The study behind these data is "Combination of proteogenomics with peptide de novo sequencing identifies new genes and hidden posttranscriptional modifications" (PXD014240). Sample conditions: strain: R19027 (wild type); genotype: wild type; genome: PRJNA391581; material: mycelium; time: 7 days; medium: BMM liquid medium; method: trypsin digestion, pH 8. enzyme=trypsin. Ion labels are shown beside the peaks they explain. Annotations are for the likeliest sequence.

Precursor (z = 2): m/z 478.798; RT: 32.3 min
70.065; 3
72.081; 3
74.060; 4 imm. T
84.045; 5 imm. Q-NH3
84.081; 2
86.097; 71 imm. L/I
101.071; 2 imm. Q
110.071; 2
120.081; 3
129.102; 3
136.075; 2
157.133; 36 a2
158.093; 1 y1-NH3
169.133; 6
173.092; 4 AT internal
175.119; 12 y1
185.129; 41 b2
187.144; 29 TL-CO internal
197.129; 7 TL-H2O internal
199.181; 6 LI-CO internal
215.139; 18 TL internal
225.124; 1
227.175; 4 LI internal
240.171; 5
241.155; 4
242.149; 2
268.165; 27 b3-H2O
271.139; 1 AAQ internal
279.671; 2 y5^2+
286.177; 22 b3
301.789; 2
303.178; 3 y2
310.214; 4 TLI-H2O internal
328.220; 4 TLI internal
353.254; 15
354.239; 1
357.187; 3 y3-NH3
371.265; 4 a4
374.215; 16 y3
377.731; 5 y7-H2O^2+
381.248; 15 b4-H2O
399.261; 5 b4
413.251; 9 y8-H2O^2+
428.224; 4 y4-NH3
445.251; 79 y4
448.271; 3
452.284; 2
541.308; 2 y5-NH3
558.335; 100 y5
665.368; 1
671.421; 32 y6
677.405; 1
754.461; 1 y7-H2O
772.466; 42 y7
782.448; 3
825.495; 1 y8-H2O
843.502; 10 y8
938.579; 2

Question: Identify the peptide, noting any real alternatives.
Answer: LATLIAAQR
Reliability: 0.99

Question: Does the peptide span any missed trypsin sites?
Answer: None present.

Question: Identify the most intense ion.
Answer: mz=558.335; ion=y5; description=the last 5 residues (IAAQR), charge 1+

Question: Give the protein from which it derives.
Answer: Uncharacterized protein (SMACR_00933, A0A8S8ZTJ6), residues 445 to 453.

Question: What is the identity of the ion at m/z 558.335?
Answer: m/z 558.335 represents y5, namely the last 5 residues (IAAQR), charge 1+.